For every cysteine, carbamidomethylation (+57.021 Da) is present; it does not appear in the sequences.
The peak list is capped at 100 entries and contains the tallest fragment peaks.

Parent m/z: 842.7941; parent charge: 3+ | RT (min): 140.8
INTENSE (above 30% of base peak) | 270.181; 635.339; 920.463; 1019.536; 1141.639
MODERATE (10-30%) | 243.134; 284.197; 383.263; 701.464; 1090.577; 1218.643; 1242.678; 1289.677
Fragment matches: b3 at 284.197; y7 at 701.464; y11 at 1141.639; y12 at 1242.678
Possible sequences:
#1 GLLESSGGTAVALQTPVEDLVASLAK 0.60

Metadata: The sample originates from Microbacterium sp. Sample conditions: strain: Viu2A. Peptides were produced with trypsin as the protease. The data come from Q Exactive HF.